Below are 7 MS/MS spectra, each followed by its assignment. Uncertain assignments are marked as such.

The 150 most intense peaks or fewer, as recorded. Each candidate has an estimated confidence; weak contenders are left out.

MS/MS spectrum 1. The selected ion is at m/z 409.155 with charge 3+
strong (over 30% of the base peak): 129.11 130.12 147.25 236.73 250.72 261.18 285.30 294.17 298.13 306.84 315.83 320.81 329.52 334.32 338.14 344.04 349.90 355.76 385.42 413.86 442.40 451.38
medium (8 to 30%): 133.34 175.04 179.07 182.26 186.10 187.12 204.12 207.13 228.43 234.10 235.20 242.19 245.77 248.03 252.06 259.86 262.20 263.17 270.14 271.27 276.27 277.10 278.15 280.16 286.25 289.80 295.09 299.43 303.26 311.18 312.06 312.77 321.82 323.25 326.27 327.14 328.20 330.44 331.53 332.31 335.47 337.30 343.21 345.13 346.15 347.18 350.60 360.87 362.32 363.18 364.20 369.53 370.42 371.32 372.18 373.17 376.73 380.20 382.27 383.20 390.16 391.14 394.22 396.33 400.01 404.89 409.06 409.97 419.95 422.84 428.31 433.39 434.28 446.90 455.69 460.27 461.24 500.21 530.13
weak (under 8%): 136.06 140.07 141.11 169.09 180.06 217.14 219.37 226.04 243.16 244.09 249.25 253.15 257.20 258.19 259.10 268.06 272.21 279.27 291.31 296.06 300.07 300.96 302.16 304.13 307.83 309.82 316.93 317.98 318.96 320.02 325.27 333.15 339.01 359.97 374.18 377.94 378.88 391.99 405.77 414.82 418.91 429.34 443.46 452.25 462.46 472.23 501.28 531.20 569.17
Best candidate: HRS[Phospho]HS[Phospho]AEGGK - 99%
Theoretical neutral mass: 1224.4438 Da
Matched peaks: 129.11 -> y(1)-H2O | 147.25 -> y(1) | 204.12 -> y(2) | 261.18 -> y(3) | 294.17 -> b(2) | 334.32 -> b(5)-H3PO4 2+ or y(7)-H3PO4 2+ | 390.16 -> y(4)

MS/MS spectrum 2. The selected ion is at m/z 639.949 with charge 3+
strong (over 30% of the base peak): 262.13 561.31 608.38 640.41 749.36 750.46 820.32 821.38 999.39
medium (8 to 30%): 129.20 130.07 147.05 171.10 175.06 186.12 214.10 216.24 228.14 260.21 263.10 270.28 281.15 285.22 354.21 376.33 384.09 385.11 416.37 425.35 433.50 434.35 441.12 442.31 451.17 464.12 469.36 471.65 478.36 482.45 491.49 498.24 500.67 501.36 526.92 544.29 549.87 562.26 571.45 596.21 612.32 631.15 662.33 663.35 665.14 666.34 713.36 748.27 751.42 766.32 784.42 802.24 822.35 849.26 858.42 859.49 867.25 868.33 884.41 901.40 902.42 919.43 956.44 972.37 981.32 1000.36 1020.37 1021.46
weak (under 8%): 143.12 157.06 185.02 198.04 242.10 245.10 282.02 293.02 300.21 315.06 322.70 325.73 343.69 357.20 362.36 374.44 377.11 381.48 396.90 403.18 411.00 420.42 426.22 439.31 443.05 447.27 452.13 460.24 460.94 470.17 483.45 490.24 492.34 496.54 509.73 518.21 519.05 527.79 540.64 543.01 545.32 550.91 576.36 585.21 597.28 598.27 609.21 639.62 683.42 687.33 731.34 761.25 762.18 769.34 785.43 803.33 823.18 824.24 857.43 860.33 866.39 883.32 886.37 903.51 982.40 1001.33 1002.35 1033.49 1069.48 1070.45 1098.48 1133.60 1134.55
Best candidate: RQS[Phospho]SGSTTNVASTPSDSR - 55% / RQSS[Phospho]GSTTNVASTPSDSR - 35% / RQSSGS[Phospho]TTNVASTPSDSR - 5%
Matched peaks (best match): 175.06 -> y(1) | 245.10 -> y(2)-NH3 | 262.13 -> y(2) | 270.28 -> b(4) 2+ | 281.15 -> y(5) 2+ | 285.22 -> b(2) | 343.69 -> b(7)-H3PO4 2+ | 354.21 -> b(3)-H3PO4 | 451.17 -> b(9)-H3PO4 2+ or y(9)-H2O 2+ | 460.24 -> y(9) 2+ | 464.12 -> y(4) | 498.24 -> b(5)-H3PO4 | 500.67 -> b(9) 2+ or b(10)-H3PO4 2+ | 544.29 -> y(5)-NH3 | 545.32 -> y(5)-NH3 isotope | 549.87 -> b(10) 2+ | 561.31 -> y(5) | 562.26 -> y(5) isotope | 596.21 -> b(5) | 662.33 -> y(6) | 663.35 -> y(6) isotope | 731.34 -> y(7)-H2O | 749.36 -> y(7) | 750.46 -> y(7) isotope | 766.32 -> b(7)-H2O | 820.32 -> y(8) | 821.38 -> y(8) isotope | 901.40 -> b(9)-H3PO4 or y(9)-H2O | 919.43 -> y(9) | 999.39 -> b(9) | 1000.36 -> b(9) isotope | 1033.49 -> y(10) | 1098.48 -> b(10)

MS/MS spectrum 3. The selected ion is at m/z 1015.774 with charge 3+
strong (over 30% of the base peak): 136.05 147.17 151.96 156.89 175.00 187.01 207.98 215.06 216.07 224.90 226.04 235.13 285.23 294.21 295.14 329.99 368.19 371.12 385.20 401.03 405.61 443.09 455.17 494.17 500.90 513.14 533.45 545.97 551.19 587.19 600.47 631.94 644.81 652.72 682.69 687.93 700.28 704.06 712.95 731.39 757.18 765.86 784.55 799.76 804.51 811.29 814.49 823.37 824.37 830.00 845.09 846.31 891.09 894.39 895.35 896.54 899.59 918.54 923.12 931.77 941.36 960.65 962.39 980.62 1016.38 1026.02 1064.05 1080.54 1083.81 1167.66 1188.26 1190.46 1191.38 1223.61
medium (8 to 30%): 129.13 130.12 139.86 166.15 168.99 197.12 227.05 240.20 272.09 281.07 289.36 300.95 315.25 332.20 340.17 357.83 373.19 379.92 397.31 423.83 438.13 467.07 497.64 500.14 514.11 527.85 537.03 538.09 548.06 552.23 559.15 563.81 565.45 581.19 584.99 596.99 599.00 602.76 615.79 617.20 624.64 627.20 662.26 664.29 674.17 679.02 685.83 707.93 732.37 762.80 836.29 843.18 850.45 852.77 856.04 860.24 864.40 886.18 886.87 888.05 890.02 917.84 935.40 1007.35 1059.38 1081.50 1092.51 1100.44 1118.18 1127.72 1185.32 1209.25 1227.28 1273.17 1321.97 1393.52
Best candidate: LTRYS[Phospho]QDDNDGGSSSSGASSVAGSQGTVFK - 60% / LT[Phospho]RYSQDDNDGGSSSSGASSVAGSQGTVFK - 35%
Matched peaks (best match): 136.05 -> Imm-Y | 147.17 -> y(1) | 187.01 -> a(2) | 197.12 -> y(3) 2+ or b(2)-H2O | 215.06 -> b(2) | 294.21 -> y(2) | 340.17 -> y(6) 2+ | 371.12 -> b(3) | 423.83 -> b(7)-H3PO4 2+ | 494.17 -> y(4) | 551.19 -> y(5) | 552.23 -> y(5) isotope | 587.19 -> b(9) 2+ | 644.81 -> b(10) 2+ | 652.72 -> b(12)-H3PO4 2+ | 662.26 -> y(6)-NH3 | 823.37 -> y(8) | 824.37 -> y(8) isotope | 846.31 -> b(7)-H3PO4 | 894.39 -> y(9) | 895.35 -> y(9) isotope | 1059.38 -> b(8) | 1080.54 -> y(11) | 1081.50 -> y(11) isotope | 1167.66 -> y(12) | 1190.46 -> b(10)-H3PO4 | 1191.38 -> b(10)-H3PO4 isotope

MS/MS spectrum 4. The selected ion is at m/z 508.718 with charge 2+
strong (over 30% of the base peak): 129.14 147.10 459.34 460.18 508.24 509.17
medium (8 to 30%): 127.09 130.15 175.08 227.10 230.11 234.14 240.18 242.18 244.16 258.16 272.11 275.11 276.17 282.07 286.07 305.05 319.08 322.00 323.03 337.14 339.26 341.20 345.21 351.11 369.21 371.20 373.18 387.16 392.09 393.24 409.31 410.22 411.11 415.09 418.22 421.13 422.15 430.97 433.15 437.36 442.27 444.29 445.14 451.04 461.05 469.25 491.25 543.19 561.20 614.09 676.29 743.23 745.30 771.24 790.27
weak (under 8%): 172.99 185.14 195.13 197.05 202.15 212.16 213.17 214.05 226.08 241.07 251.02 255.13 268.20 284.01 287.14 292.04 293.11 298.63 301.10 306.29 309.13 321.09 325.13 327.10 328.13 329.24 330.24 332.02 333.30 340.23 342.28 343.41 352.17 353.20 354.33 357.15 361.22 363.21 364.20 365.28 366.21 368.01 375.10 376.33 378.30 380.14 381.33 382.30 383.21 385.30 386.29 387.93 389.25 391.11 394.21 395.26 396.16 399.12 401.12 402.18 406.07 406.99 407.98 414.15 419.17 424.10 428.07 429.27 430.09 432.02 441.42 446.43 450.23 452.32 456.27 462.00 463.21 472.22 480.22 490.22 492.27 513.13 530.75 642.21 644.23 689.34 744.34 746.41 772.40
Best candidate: GATKESS[Phospho]EK - 45% / GATKES[Phospho]SEK - 35% / GAT[Phospho]KESSEK - 20%
Matched peaks (best match): 129.14 -> b(2) | 147.10 -> y(1) | 202.15 -> a(3) | 212.16 -> b(3)-H2O | 230.11 -> b(3) | 276.17 -> y(2) | 341.20 -> b(4)-NH3 | 345.21 -> y(3)-H3PO4 | 460.18 -> p-H3PO4 2+ | 469.25 -> b(5)-H2O | 561.20 -> y(5)-H3PO4 | 689.34 -> y(6)-H3PO4 | 790.27 -> y(7)-H3PO4

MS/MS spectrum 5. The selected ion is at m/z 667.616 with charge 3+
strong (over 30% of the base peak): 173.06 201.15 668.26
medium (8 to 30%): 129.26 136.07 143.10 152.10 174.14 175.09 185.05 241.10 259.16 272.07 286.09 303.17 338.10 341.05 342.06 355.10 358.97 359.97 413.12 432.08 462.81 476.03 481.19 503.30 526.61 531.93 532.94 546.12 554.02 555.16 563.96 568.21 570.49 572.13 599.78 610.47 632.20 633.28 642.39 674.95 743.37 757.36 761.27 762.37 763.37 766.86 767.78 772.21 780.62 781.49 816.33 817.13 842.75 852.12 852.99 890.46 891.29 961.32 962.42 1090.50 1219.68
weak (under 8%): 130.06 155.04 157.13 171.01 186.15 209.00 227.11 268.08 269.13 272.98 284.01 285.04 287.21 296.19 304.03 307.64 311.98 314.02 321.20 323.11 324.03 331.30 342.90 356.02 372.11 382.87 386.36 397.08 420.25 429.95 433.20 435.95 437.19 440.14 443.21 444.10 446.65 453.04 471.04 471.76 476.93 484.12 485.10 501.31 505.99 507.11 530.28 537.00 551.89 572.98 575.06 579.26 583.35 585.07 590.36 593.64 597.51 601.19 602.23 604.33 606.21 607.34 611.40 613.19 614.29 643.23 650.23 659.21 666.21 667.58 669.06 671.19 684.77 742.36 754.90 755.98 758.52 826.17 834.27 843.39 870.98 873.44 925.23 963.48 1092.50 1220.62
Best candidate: SLAVS[Phospho]DEEEAEEEAEKR - 99%
Theoretical neutral mass: 1999.8259 Da
Matched peaks: 152.10 -> y(2) 2+ | 173.06 -> a(2) | 201.15 -> b(2) | 272.07 -> b(3) | 303.17 -> y(2) | 432.08 -> y(3) | 440.14 -> b(5)-H3PO4 | 481.19 -> y(8) 2+ | 503.30 -> y(4) | 546.12 -> y(9) 2+ | 610.47 -> y(10) 2+ | 632.20 -> y(5) | 674.95 -> y(11) 2+ | 743.37 -> y(6)-H2O | 761.27 -> y(6) | 762.37 -> y(6) isotope | 766.86 -> y(13)-H3PO4 2+ | 890.46 -> y(7) | 891.29 -> y(7) isotope | 961.32 -> y(8) | 962.42 -> y(8) isotope | 1090.50 -> y(9) | 1219.68 -> y(10) | 1220.62 -> y(10) isotope

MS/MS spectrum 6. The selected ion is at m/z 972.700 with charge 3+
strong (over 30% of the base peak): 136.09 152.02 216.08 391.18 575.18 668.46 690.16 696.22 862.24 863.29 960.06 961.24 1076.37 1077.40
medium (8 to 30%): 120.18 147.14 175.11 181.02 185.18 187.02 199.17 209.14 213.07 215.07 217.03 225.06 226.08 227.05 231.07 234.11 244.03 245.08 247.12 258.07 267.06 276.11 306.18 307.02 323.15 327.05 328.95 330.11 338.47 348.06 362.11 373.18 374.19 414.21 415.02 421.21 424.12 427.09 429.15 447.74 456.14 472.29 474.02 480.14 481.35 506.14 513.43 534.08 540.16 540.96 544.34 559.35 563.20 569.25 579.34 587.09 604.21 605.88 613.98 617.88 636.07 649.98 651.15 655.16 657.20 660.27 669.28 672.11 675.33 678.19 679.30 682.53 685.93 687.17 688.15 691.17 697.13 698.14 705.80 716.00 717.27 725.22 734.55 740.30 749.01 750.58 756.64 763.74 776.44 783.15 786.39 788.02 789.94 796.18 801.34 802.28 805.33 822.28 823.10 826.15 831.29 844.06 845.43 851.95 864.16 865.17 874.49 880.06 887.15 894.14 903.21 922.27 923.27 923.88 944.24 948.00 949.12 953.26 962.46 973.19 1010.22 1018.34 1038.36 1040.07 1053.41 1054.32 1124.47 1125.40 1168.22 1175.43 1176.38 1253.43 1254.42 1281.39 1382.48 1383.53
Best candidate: SQLDDHPESDEENFVDVGDDS[Phospho]DDEK - 99%
Theoretical neutral mass: 2915.0778 Da
Matched peaks: 147.14 -> y(1) | 216.08 -> b(2) | 258.07 -> y(2)-H2O | 276.11 -> y(2) | 373.18 -> y(3)-H2O | 391.18 -> y(3) | 506.14 -> y(4) | 575.18 -> y(5)-H3PO4 | 655.16 -> y(5)-H2O | 690.16 -> y(6)-H3PO4 | 691.17 -> y(6)-H3PO4 isotope | 696.22 -> b(6) | 697.13 -> b(6) isotope | 822.28 -> b(14) 2+ | 862.24 -> y(8)-H3PO4 | 863.29 -> y(8)-H3PO4 isotope | 903.21 -> y(7) | 922.27 -> b(8) | 960.06 -> y(8) | 1076.37 -> y(10)-H3PO4 | 1077.40 -> y(10)-H3PO4 isotope | 1124.47 -> b(10) | 1125.40 -> b(10) isotope | 1175.43 -> y(11)-H3PO4 | 1176.38 -> y(11)-H3PO4 isotope | 1253.43 -> b(11) | 1254.42 -> b(11) isotope | 1382.48 -> b(12)

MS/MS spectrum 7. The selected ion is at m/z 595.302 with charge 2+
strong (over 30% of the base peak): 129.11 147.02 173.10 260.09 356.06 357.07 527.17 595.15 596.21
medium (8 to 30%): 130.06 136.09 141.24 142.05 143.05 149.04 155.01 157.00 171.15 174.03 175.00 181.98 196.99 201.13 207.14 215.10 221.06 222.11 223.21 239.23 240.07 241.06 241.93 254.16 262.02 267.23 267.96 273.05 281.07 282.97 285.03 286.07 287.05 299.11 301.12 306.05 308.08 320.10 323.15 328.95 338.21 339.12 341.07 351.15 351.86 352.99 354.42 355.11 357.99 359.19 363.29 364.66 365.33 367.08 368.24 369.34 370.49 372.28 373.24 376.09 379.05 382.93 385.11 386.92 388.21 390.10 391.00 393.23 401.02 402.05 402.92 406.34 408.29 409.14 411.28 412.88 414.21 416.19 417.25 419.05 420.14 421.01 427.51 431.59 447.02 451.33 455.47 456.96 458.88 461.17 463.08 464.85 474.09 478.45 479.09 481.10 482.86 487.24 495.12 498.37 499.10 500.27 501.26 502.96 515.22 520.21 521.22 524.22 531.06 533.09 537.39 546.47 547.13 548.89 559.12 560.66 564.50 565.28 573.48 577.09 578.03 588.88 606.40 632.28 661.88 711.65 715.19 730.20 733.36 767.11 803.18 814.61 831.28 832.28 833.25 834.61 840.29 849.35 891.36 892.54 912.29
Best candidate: S[Phospho]LGTHSPAVLK - 50% / SLGTHS[Phospho]PAVLK - 45%
Matched peaks (best match): 129.11 -> y(1)-H2O | 147.02 -> y(1) | 240.07 -> b(3)-H3PO4 | 260.09 -> y(2) | 281.07 -> b(2) | 320.10 -> b(3)-H2O | 359.19 -> y(3) | 416.19 -> b(8) 2+ | 421.01 -> b(4)-H2O | 527.17 -> y(5) | 565.28 -> b(6)-H3PO4 | 733.36 -> b(8)-H3PO4 or y(7)-H2O | 831.28 -> b(8) | 832.28 -> b(9)-H3PO4 | 833.25 -> b(9)-H3PO4 isotope

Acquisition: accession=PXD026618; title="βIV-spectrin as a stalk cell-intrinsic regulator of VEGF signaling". Species: Mus musculus. MS used: Orbitrap Fusion Lumos. Fragment m/z values are accurate only to about 0.5.